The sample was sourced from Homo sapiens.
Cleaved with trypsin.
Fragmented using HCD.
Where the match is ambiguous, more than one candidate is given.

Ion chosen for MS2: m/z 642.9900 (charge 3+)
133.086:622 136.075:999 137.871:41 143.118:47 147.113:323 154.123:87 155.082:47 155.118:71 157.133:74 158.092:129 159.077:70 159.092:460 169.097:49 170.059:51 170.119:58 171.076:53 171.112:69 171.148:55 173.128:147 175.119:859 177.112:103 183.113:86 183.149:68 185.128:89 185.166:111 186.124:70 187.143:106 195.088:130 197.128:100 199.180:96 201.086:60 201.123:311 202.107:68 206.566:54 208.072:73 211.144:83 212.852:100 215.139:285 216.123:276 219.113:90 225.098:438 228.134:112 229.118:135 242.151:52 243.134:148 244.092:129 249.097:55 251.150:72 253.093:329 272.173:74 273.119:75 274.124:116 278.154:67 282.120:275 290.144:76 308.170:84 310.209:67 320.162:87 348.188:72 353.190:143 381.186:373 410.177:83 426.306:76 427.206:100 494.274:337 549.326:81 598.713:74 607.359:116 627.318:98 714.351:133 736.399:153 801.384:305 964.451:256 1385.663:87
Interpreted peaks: 175.119 = y1 +R | 290.144 = y2 +D | 427.206 = y3 +H | 627.318 = y5 +SI | 714.351 = y6 +S | 801.384 = y7 +S | 964.451 = y8 +Y | 225.098 = b2 +SH | 282.120 = b3 +G | 381.186 = b4 +V | 494.274 = b5 +L | 607.359 = b6 +L | 736.399 = b7 +E | 158.092 = y1-NH3 | 273.119 = y2-NH3 | 410.177 = y3-NH3 | 353.190 = a4 | 173.128 = internal SI-CO | 183.113 = internal SI-H2O | 195.088 = internal HG | 201.123 = internal SI | 215.139 = internal LE-CO | 228.134 = internal VQ | 229.118 = internal EV | 243.134 = internal LE | 251.150 = internal IH | 253.093 = internal HD | 136.075 = imm(Y)
Putative peptide: SHGVLLEVQYSSSIHDR 0.99
Modifications: none
Chemical formula: C83H131N25O28
Precursor mass error: -5.9 ppm
Explained intensity: 58%
Protein match: MIT domain-containing protein 1 (MITD1, Q8WV92)
Residues whose order the peaks leave open: S1-H2, V8-Q9, S13-I14